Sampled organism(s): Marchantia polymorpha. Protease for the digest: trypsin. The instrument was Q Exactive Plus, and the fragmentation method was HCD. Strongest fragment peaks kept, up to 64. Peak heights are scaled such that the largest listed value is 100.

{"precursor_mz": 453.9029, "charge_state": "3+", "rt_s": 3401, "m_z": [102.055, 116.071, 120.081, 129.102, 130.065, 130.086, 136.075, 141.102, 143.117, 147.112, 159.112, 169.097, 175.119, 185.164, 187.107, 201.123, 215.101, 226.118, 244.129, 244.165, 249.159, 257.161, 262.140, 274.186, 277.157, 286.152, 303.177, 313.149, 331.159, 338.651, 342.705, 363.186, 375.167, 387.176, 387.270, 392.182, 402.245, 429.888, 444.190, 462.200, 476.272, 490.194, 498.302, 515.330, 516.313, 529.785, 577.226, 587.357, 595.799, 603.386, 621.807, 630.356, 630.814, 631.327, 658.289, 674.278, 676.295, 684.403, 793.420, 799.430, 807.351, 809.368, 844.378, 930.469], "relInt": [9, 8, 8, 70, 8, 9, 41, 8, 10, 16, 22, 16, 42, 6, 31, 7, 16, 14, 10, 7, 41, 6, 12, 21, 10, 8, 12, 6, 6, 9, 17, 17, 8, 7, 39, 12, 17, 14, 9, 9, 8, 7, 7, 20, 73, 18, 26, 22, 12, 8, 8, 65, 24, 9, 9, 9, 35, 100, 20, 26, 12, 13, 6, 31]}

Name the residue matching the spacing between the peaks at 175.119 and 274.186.
Here the gap is 99.067, a match for valine (V) with its residue mass of 99.068.

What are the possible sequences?
* VSDKMDPAELVR | 0.99

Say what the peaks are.
imm(E) (102.06), a2 (159.11), b2-18 (169.10), y1 (175.12), b2 (187.11), internal-DK (244.13), y2-17 (257.16), y2 (274.19), internal-SDK-18 (313.15), internal-SDK (331.16), b6^2+ (338.65), y6^2+ (342.71), internal-DKM (375.17), b7^2+ (387.18), y3 (387.27), internal-SDKM (462.20), internal-DKMD (490.19), y4-18 (498.30), y4 (516.31), y9^2+ (529.79), y11-18^2+ (621.81), y11^2+ (630.81), b6-18 (658.29), b6 (676.30), y6 (684.40), y7 (799.43), b8 (844.38), y8 (930.47)

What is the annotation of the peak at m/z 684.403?
At m/z 684.403 the ion is y6, which denotes the last 6 residues (PAELVR), charge 1+.